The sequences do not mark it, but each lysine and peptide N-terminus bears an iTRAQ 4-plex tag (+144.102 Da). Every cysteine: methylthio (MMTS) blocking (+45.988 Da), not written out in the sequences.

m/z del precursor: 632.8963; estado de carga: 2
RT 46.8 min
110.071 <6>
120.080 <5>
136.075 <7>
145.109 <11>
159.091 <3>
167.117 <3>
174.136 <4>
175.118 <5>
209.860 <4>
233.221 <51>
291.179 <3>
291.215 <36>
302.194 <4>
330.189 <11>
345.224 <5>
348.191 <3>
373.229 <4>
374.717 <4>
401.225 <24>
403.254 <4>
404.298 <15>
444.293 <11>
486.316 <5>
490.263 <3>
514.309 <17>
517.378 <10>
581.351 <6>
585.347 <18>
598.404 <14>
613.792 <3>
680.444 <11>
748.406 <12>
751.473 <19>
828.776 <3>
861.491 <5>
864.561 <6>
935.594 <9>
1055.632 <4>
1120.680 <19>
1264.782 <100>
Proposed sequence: GQALAYLLK
Confidence in the match: firm, 99%
Could also be: n/a
PTMs: only the fixed ones; Formula: C54[13C]6H101N13[15N]2O14; Error: -1.1 ppm; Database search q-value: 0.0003
Fragment assignments:
110.071 <6> unknown
120.080 <5> unknown
136.075 <7> imm(Y)
145.109 <11> cleaved tag
159.091 <3> unknown
167.117 <3> unknown
174.136 <4> a1
175.118 <5> unknown
209.860 <4> unknown
233.221 <51> unknown
291.179 <3> unknown
291.215 <36> y1
302.194 <4> a2
330.189 <11> b2
345.224 <5> unknown
348.191 <3> int(LAY)
373.229 <4> a3
374.717 <4> unknown
401.225 <24> b3
403.254 <4> unknown
404.298 <15> y2
444.293 <11> unknown
486.316 <5> a4
490.263 <3> unknown
514.309 <17> b4
517.378 <10> y3
581.351 <6> unknown
585.347 <18> b5
598.404 <14> unknown
613.792 <3> unknown
680.444 <11> y4
748.406 <12> b6
751.473 <19> y5
828.776 <3> unknown
861.491 <5> b7
864.561 <6> y6
935.594 <9> y7
1055.632 <4> unknown
1120.680 <19> unknown
1264.782 <100> prec

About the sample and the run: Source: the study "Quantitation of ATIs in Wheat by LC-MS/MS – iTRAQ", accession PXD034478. Species listed for the study: Triticum aestivum and Triticum turgidum subsp. durum. Experimental condition: material: wholemeal flour (grain); extract: total extractable protein (50% 1-propanol, Tris-HCl, DTT), tryptic peptides; itraq mix: control cultivar (114, 116) and ATI-silenced line (115, 117). Proteins were subjected to digestion with trypsin. Analysis was carried out on Q Exactive HF.